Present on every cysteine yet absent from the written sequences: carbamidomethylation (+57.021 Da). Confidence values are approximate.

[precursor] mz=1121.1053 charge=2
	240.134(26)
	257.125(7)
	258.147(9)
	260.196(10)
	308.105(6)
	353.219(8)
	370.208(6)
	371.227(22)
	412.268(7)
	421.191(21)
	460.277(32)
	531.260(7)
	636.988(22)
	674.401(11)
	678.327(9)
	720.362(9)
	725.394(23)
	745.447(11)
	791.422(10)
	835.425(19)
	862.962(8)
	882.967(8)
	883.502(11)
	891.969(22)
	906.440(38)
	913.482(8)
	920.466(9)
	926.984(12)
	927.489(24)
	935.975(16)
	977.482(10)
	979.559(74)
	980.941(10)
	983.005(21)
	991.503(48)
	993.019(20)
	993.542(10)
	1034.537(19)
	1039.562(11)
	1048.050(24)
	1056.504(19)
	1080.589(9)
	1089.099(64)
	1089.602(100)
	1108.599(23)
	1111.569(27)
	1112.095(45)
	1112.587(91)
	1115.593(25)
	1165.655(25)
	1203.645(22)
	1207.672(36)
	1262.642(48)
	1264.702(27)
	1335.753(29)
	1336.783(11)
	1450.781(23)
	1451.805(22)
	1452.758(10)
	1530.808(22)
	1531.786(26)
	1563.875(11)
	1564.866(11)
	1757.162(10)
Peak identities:
* 260.196 = y2
* 460.277 = y4
* 674.401 = y6
* 745.447 = y7
* 979.559 = y9
* 1108.599 = y10
* 1207.672 = y11
* 1335.753 = y12
* 1450.781 = y13
* 1563.875 = y14
* 258.147 = b2
* 371.227 = b3
* 531.260 = b4
* 678.327 = b5
* 791.422 = b6
* 906.440 = b7
* 1034.537 = b8
* 1262.642 = b10
* 926.984 = b16²⁺
* 991.503 = b17²⁺
* 1048.050 = b18²⁺
* 927.489 = y16-NH3²⁺
* 240.134 = b2-H2O
* 353.219 = b3-H2O
* 1115.593 = b9-H2O
* 882.967 = b15-NH3²⁺
* 983.005 = b17-NH3²⁺
* 1112.095 = precursor-H2O²⁺
* 1112.587 = precursor-NH3²⁺
* 308.105 = internal-CF
* 421.191 = internal-LCF
* 1564.866 = y14 iso1
Peptide call: EKLCFLDKVEPHATIAEIK
Confidence in the match: almost certain
Mods: only the fixed ones; Calculated mass: 2240.1875 Da; Precursor mass error: +3.8 ppm; Protein: Very-long-chain enoyl-CoA reductase (TECR, Q9NZ01); Protein positions: 15-33; Measured neutral mass: 2240.196 Da

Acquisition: The sample comes from Homo sapiens. Conditions of this sample: strain: HEK293T; material: cells; treatment: paclitaxel (mitotic arrest); time: mitosis; medium: DMEM with 10% fetal bovine serum; extract: anti-FLAG immunoprecipitation, in-gel digest. The protease used was trypsin. Instrument used: Q Exactive HF. Fragmentation used: HCD.